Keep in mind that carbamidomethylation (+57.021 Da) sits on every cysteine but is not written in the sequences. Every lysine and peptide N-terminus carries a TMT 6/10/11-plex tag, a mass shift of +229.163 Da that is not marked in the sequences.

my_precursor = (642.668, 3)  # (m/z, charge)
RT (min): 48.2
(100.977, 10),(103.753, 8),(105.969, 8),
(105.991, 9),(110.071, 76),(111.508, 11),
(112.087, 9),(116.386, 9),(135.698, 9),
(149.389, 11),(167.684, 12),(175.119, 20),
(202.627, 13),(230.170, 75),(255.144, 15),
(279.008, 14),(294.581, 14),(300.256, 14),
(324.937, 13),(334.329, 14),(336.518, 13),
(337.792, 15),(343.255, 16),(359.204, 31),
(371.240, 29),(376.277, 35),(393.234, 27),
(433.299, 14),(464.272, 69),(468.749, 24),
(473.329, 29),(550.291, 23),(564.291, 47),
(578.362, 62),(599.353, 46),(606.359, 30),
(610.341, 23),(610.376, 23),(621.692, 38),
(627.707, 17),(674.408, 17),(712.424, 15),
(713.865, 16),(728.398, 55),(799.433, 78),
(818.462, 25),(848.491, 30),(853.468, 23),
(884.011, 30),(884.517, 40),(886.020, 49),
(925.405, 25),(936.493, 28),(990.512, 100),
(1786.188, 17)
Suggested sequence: YAPISGGDHAEVEVPR, very high, 99%
Modifications: only the fixed ones
Formula: C82[13C]4H133N22[15N]O27
Theoretical neutral mass: 1924.9846 Da
Share of listed intensity explained: 50%
Bond coverage: 11 of 15
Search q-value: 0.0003
Protein match: Tenascin C (TNC, A0ABI7X4E5)
Position in protein: 927-942
Observed mass: 1924.982 Da
Order not fixed by the main ion series: P3-I4, S5-G6, G7-D8, V14-P15
Assigned peaks: 110.071 imm H, 112.087 imm R-NH3, 175.119 y1+, 230.170 cleaved tag, 255.144 y2-NH3+, 371.240 y3+, 393.234 b1+, 464.272 b2+, 468.749 y8++, 564.291 b9++, 599.353 y5+, 674.408 b4+, 713.865 b12++, 728.398 y6+, 799.433 y7+, 818.462 b6+, 936.493 y8+, 990.512 b8+

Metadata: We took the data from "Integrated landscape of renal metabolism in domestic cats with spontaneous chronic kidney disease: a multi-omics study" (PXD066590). Sample organism: Felis catus. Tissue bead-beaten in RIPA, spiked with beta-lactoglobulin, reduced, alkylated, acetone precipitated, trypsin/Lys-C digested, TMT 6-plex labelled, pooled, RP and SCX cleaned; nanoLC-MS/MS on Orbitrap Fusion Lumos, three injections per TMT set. Recorded for this sample: material: kidney medulla. The peptides result from digestion with trypsin. Acquisition was done on Orbitrap Fusion Lumos.